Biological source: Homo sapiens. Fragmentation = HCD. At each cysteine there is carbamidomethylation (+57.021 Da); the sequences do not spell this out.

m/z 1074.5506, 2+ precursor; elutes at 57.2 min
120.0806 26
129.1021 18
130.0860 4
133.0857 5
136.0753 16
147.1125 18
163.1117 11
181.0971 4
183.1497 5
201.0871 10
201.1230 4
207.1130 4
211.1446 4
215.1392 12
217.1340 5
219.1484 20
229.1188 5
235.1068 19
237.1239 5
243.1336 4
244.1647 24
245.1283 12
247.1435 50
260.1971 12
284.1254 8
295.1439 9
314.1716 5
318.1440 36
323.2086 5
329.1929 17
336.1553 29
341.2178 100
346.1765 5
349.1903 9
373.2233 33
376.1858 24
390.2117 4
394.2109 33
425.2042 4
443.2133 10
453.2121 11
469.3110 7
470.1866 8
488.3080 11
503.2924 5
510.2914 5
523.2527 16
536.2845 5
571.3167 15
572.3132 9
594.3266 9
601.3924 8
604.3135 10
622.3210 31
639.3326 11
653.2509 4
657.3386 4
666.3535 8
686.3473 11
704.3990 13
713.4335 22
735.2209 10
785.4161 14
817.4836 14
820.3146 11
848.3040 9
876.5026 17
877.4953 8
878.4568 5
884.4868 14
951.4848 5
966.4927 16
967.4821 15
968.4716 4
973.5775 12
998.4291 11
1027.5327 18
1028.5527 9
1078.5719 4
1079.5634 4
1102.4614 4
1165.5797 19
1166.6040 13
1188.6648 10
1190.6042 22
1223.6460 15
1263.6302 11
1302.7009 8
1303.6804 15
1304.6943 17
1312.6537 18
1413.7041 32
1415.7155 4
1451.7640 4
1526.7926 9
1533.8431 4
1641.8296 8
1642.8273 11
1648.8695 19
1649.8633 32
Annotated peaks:
  147.11 y1 +K
  244.16 y2 +P
  341.22 y3 +P
  469.31 y4 +K
  713.43 y6 +PF
  876.50 y7 +Y
  1165.58 y10 +SSD
  1312.65 y11 +F
  1413.70 y12 +T
  1526.79 y13 +I
  1641.83 y14 +D
  951.48 y16(2+) +FL
  247.14 b2 +VF
  394.21 b3 +F
  622.32 b5 +LD
  129.10 y1-18
  130.09 y1-17
  323.21 y3-18
  604.31 b5-18
  219.15 a2
  594.33 a5
  318.14 int. TFS-18
  336.16 int. TFS
  373.22 int. PFK
  376.19 int. FLD
  523.25 int. FFLD
  536.28 int. YPFK
  120.08 imm(F)
  136.08 imm(Y)
  1642.83 y14 13C
ID: VFFLDITFSSDYPFKPPK
Match confidence: firm, 99%
Other contenders: none
Precursor error: -5.2 ppm
Share of listed intensity explained: 49%
Backbone bonds with an ion: 13 of 17
Species: Homo sapiens
Observed mass: 2147.087 Da
Residues the ladder does not order: V1-F2, S9-D11, P13-F14